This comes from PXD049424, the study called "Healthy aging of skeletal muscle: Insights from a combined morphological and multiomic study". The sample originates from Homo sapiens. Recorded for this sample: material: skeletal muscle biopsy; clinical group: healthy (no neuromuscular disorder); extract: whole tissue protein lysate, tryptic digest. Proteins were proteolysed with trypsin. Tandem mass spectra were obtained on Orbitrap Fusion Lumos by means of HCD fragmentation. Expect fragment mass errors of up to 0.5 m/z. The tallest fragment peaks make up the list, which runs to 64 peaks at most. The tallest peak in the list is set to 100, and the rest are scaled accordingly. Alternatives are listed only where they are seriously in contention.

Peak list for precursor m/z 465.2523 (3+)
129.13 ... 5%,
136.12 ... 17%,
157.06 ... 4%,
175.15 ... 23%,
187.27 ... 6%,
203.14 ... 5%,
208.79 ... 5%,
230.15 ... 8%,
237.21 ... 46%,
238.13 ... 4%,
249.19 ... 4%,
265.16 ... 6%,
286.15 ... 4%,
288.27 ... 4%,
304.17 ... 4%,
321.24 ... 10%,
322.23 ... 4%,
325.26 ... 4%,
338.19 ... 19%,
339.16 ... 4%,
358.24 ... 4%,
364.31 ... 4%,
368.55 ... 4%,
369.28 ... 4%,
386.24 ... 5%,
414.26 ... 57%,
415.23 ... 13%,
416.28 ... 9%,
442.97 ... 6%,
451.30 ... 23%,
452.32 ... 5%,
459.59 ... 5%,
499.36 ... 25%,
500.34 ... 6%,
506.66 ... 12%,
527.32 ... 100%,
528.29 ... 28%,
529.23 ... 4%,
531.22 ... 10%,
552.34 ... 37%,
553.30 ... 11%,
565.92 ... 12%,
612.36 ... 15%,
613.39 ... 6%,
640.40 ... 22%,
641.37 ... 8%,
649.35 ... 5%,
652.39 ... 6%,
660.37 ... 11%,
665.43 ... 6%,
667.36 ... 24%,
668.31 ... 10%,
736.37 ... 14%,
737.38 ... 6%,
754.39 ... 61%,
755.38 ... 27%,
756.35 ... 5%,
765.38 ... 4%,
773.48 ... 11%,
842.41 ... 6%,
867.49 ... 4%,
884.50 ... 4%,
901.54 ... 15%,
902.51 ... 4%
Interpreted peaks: y1 +R (175.15) | y2 +Y (338.19) | y3 +I (451.30) | y4 +T (552.34) | y5 +D (667.36) | y6 +S (754.39) | y7 +L (867.49) | b4 (414.26) | b5 +L (527.32) | b6 +L (640.40) | b7²⁺ +S (364.31) | b8 +D (842.41) | y5-H2O (649.35) | y6-H2O (736.37) | a1 (129.13) | a4 (386.24) | a5 (499.36) | immonium Y (136.12) | b4 M+1 (415.23) | y3 M+1 (452.32) | b5 M+1 (528.29) | y4 M+1 (553.30) | b6 M+1 (641.37) | y5 M+1 (668.31) | y6 M+1 (755.38)
Putative IDs:
1) RAGELLSDTIYR	0.99
Formula: C60H100N18O20; Monoisotopic mass: 1392.7361 Da; Explained intensity: 65%; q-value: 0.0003; Species: Homo sapiens; Measured neutral mass: 1392.735 Da; Residues whose order the peaks leave open: R1-E4